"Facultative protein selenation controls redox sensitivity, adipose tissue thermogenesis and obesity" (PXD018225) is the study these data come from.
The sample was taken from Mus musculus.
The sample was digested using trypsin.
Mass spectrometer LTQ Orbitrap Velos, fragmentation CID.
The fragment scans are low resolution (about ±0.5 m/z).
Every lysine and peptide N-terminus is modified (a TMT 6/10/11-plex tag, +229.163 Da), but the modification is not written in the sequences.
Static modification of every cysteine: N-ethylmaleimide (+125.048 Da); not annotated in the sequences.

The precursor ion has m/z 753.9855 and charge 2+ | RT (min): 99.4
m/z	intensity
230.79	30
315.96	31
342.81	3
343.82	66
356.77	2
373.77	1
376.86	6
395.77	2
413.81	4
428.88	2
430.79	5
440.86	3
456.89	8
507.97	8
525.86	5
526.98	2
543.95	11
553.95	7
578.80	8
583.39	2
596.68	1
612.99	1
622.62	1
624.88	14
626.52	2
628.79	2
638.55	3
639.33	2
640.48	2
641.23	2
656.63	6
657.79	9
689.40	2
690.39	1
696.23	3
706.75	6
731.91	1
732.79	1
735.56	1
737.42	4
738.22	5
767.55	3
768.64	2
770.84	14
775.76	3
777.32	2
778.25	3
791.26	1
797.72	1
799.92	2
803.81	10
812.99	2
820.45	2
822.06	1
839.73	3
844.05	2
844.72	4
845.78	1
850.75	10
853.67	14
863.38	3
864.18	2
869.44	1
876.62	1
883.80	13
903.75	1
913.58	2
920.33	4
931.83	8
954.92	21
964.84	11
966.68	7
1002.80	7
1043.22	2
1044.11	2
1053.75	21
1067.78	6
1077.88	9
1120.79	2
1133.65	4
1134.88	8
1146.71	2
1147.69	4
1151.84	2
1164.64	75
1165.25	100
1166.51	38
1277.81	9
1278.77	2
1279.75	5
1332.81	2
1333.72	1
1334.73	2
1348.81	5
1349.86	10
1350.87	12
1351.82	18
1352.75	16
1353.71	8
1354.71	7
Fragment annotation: 657.79 -> y6 | 770.84 -> y7 | 883.80 -> y8 | 954.92 -> y9 | 1067.78 -> y10 | 1164.64 -> y11 | 624.88 -> b4 | 850.75 -> b6 | 964.84 -> b7 | 1077.88 -> b8 | 1134.88 -> b9
Proposed peptides:
- LPIAILNIGPTR [confident, 99%]
Chemical formula: C67[13C]4H124N17[15N]O17; Bond coverage: 9 of 11; Protein's organism: Mus musculus; Observed mass: 1505.956 Da; Order not fixed by the main ion series: P10-R12